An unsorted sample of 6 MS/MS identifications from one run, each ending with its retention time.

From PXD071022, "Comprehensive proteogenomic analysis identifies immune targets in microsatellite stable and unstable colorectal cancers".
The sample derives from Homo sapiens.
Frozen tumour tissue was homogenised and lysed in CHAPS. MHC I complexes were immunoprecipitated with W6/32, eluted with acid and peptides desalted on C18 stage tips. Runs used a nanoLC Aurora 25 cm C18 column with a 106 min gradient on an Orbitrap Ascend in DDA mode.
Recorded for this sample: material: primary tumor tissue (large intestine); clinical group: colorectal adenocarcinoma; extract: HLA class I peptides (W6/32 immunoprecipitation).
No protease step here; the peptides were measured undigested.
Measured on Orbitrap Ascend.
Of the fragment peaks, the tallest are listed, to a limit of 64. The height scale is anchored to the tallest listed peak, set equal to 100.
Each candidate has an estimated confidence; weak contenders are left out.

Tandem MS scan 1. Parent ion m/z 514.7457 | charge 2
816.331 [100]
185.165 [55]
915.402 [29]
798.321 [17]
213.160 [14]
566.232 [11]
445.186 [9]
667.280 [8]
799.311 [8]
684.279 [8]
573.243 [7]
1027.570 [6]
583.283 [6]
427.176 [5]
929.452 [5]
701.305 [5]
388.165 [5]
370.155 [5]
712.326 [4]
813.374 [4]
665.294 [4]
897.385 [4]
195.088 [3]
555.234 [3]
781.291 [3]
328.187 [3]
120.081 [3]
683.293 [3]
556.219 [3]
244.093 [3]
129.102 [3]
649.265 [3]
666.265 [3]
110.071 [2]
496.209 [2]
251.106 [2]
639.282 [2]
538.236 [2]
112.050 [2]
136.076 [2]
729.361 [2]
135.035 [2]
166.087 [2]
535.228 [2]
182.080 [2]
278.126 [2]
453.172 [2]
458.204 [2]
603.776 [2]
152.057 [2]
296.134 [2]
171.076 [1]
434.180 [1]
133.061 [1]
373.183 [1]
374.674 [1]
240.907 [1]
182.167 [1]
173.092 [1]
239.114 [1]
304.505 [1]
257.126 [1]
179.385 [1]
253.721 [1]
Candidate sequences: {"IVDQQGHTM": "very strong"}
Identified fragments:
m/z 110.071: imm(H)
m/z 185.165: a2+
m/z 195.088: int(GH)
m/z 213.160: b2+
m/z 239.114: int(HT)
m/z 244.093: int(DQ)
m/z 251.106: y2+
m/z 257.126: int(QQ)
m/z 278.126: int(GHT-H2O)
m/z 296.134: int(GHT)
m/z 328.187: b3+
m/z 370.155: y3-H2O+
m/z 388.165: y3+
m/z 427.176: y4-H2O+
m/z 445.186: y4+
m/z 458.204: y8++
m/z 555.234: y5-H2O+
m/z 556.219: y5-NH3+
m/z 573.243: y5+
m/z 683.293: y6-H2O+
m/z 684.279: y6-NH3+
m/z 701.305: y6+
m/z 798.321: y7-H2O+
m/z 799.311: y7-NH3+
m/z 816.331: y7+
m/z 897.385: y8-H2O+
m/z 915.402: y8+
tR = 24.3 min

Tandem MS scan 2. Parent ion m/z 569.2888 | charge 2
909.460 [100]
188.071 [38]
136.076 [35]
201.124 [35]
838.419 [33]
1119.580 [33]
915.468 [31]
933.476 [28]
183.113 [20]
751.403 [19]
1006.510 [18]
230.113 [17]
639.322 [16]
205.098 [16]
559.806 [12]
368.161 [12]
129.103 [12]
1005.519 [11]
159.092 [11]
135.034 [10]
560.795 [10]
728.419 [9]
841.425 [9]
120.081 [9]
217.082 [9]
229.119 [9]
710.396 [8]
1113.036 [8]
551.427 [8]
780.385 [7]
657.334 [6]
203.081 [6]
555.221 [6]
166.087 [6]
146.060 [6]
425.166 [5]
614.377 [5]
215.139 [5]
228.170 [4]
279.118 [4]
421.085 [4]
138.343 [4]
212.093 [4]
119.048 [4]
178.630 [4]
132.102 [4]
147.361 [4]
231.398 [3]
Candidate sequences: {"EVASNRIYW": "very strong"}
Identified fragments:
m/z 136.076: imm(Y)
m/z 159.092: imm(W)
m/z 201.124: a2+
m/z 205.098: y1+
m/z 229.119: b2+
m/z 368.161: y2+
m/z 639.322: b6-H2O+
m/z 657.334: b6+
m/z 838.419: y6+
m/z 909.460: y7+
m/z 915.468: b8-H2O+
m/z 933.476: b8+
tR = 72.0 min

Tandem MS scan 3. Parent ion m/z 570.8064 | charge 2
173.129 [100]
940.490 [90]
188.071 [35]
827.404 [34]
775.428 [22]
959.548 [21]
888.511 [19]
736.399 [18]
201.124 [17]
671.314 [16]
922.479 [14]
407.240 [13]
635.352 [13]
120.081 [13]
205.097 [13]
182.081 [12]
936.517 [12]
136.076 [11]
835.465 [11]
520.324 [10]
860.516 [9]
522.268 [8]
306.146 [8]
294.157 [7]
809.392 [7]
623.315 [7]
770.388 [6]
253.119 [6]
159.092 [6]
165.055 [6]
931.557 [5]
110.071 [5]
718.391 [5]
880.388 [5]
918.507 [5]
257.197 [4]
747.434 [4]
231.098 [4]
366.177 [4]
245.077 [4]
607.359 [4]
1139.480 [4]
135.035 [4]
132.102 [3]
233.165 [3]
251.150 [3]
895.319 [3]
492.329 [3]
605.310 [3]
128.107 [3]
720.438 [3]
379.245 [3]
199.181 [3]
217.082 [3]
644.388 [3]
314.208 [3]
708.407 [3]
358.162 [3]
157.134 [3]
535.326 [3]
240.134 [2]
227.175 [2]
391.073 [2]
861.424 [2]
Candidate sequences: {"SIIGVHLDTW": "very strong"}
Identified fragments:
m/z 110.071: imm(H)
m/z 159.092: imm(W)
m/z 173.129: a2+
m/z 199.181: int(II-CO)
m/z 201.124: b2+
m/z 205.097: y1+
m/z 217.082: int(DT)
m/z 227.175: int(II)
m/z 251.150: int(HL)
m/z 294.157: int(GVH)
m/z 306.146: y2+
m/z 314.208: b3+
m/z 366.177: int(HLD)
m/z 407.240: int(IGVH)
m/z 607.359: b6+
m/z 671.314: y5+
m/z 720.438: b7+
m/z 770.388: y6+
m/z 809.392: y7-H2O+
m/z 827.404: y7+
m/z 835.465: b8+
m/z 918.507: b9-H2O+
m/z 922.479: y8-H2O+
m/z 936.517: b9+
m/z 940.490: y8+
tR = 98.5 min

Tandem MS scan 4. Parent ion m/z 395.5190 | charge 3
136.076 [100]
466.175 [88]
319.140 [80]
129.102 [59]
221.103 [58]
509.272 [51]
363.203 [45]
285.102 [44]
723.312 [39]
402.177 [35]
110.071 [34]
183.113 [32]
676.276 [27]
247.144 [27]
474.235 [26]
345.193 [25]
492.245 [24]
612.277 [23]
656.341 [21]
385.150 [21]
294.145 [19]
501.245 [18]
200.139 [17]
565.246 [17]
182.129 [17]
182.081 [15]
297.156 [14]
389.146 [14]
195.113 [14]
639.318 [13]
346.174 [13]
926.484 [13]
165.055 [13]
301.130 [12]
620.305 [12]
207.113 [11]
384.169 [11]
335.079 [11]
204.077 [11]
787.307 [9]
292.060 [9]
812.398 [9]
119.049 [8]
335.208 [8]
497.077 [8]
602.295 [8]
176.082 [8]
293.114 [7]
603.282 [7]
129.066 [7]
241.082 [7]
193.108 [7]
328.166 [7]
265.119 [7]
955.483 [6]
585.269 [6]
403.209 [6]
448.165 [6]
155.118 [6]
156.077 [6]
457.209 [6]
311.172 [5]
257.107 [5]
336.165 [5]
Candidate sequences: {"KAYEQVM[Oxidation]HY": "very strong"}
Identified fragments:
m/z 110.071: imm(H)
m/z 136.076: imm(Y)
m/z 182.081: y1+
m/z 182.129: b2-H2O+
m/z 183.113: b2-NH3+
m/z 200.139: b2+
m/z 257.107: int(M[Oxidation]H-CO)
m/z 265.119: int(YE-CO)
m/z 285.102: int(M[Oxidation]H)
m/z 293.114: int(YE)
m/z 301.130: y2-H2O+
m/z 319.140: y2+
m/z 335.208: a3+
m/z 345.193: b3-H2O+
m/z 346.174: b3-NH3+
m/z 363.203: b3+
m/z 384.169: int(VM[Oxidation]H)
m/z 402.177: y3-CH4SO+
m/z 448.165: y3-H2O+
m/z 466.175: y3+
m/z 474.235: b4-H2O+
m/z 492.245: b4+
m/z 501.245: y4-CH4SO+
m/z 565.246: y4+
m/z 602.295: b5-H2O+
m/z 603.282: b5-NH3+
m/z 620.305: b5+
m/z 676.276: y5-NH3+
tR = 28.9 min

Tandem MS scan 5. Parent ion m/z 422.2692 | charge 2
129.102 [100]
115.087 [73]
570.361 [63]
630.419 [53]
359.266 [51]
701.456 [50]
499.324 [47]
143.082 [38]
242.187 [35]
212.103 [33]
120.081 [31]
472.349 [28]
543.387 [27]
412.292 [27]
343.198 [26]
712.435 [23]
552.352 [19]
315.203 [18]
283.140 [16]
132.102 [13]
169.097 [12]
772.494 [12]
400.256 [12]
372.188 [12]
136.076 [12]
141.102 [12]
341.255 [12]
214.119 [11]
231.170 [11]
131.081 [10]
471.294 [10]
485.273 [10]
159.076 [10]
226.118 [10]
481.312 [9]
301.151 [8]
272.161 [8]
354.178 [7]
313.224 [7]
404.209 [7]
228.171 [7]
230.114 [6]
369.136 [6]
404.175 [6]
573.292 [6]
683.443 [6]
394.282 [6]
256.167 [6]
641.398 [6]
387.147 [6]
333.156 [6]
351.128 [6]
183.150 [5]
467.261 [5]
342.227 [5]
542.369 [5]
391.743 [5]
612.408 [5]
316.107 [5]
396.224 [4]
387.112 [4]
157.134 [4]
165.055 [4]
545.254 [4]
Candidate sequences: {"AAASAIKVI": "very strong"}
Identified fragments:
m/z 115.087: a2+
m/z 131.081: int(AS-CO)
m/z 132.102: y1+
m/z 143.082: b2+
m/z 159.076: int(AS)
m/z 212.103: int(AAS-H2O)
m/z 214.119: b3+
m/z 228.171: int(KV)
m/z 230.114: int(AAS)
m/z 231.170: y2+
m/z 242.187: int(IK)
m/z 272.161: int(SAI)
m/z 283.140: b4-H2O+
m/z 301.151: b4+
m/z 313.224: int(AIK)
m/z 341.255: y3-H2O+
m/z 342.227: y7-H2O++
m/z 343.198: int(ASAI)
m/z 354.178: b5-H2O+
m/z 359.266: y3+
m/z 372.188: b5+
m/z 400.256: int(SAIK)
m/z 412.292: int(AIKV)
m/z 467.261: b6-H2O+
m/z 472.349: y4+
m/z 485.273: b6+
m/z 543.387: y5+
m/z 612.408: y6-H2O+
m/z 630.419: y6+
m/z 683.443: y7-H2O+
m/z 701.456: y7+
m/z 712.435: b8+
m/z 772.494: y8+
tR = 55.1 min

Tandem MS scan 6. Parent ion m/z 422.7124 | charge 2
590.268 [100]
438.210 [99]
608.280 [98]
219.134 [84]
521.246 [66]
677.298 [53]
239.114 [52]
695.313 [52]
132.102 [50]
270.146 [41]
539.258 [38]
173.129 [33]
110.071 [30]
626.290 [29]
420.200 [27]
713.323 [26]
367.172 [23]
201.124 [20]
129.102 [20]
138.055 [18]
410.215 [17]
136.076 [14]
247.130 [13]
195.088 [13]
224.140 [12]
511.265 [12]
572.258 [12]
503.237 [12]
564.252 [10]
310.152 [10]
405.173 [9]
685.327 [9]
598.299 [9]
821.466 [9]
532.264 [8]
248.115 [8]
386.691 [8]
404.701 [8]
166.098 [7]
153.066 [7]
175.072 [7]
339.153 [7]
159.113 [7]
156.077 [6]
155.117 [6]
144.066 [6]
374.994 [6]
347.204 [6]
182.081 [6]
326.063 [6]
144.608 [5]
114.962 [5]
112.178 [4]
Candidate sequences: {"HTAGATSSL": "very strong"}
Identified fragments:
m/z 110.071: imm(H)
m/z 132.102: y1+
m/z 175.072: int(SS)
m/z 201.124: y2-H2O+
m/z 219.134: y2+
m/z 239.114: b2+
m/z 310.152: b3+
m/z 367.172: b4+
m/z 410.215: a5+
m/z 420.200: b5-H2O+
m/z 438.210: b5+
m/z 511.265: a6+
m/z 521.246: b6-H2O+
m/z 539.258: b6+
m/z 598.299: a7+
m/z 608.280: b7-H2O+
m/z 626.290: b7+
m/z 685.327: a8+
m/z 695.313: b8-H2O+
m/z 713.323: b8+
tR = 21.0 min